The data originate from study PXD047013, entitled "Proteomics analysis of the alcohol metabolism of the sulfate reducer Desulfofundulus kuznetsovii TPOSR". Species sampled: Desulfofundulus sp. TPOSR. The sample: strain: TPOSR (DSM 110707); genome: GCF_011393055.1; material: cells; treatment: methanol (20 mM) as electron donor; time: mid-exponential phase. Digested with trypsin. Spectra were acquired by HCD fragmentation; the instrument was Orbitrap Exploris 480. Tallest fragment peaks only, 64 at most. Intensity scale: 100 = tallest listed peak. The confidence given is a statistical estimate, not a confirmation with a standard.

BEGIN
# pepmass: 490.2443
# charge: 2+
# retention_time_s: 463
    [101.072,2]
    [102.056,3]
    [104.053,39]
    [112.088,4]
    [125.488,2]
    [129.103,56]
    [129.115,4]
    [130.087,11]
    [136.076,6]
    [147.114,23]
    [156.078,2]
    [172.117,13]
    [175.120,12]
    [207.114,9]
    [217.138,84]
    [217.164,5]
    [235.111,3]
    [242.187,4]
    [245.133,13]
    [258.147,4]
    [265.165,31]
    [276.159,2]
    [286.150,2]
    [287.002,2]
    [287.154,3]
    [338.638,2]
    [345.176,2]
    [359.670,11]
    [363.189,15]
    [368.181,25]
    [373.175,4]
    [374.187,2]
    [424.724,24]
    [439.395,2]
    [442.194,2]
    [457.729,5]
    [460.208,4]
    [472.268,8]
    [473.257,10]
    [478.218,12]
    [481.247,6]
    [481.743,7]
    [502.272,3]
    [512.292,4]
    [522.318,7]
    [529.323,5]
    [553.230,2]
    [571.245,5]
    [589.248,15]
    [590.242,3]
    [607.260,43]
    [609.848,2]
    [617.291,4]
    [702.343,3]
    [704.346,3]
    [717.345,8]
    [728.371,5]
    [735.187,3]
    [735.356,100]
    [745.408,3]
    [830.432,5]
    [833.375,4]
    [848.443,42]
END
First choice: MLKEDSEK (confidence 0.99)
PTMs: none
Error: +4.9 ppm
Cleavages seen: 7 of 7
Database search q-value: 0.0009
Observed mass: 978.474 Da
Specificity: one end was not made by the enzyme
Stretches of unproven order: none
Peak identities: {"imm E": 102.056, "imm M": 104.053, "y1-H2O": 129.103, "y1-NH3": 130.087, "y1": 147.114, "a2": 217.138, "int(LK)": 242.187, "b2": 245.133, "y2-H2O": 258.147, "y2": 276.159, "y3-H2O": 345.176, "y6-NH3++": 359.670, "y3": 363.189, "y6++": 368.181, "int(KED)": 373.175, "y7++": 424.724, "y4-H2O": 460.208, "y4": 478.218, "b4": 502.272, "y5-H2O": 589.248, "y5": 607.260, "y6-H2O": 717.345, "y6": 735.356, "y7-H2O": 830.432, "b7": 833.375, "y7": 848.443}